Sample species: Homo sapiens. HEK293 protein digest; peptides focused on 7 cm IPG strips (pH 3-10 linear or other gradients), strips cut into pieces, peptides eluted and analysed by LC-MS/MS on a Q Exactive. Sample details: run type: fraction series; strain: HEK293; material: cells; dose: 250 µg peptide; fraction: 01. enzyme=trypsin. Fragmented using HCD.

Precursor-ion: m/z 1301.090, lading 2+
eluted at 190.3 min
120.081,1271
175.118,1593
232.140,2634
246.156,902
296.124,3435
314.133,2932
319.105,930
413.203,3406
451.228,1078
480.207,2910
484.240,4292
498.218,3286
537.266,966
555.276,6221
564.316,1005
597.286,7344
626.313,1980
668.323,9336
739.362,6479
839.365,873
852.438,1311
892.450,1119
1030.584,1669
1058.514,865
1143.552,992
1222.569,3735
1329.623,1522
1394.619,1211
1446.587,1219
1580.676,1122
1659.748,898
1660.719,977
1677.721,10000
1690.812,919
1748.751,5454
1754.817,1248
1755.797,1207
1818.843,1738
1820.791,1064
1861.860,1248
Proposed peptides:
* [Carbamyl]-AAPSEVAAIAPGEGDGGGGGFGSWLDGR (0.90)
Formula: C111H165N33O40
Theoretical neutral mass: 2600.1892 Da
Source protein: Coiled-coil domain-containing protein 43 (CCDC43, Q96MW1)
Order not shown by the fragments: A1-A8, G12-E13, G14-D15, G16-D26
Peak identities:
175.118  y1
232.140  y2
1222.569  y13
1394.619  y15
1580.676  y17
1677.721  y18
839.365  y18++
1748.751  y19
1861.860  y20
1660.719  y18-NH3
296.124  internal-PSE-H2O
314.133  internal-PSE
413.203  internal-PSEV
484.240  internal-PSEVA
555.276  internal-PSEVAA
120.081  immonium F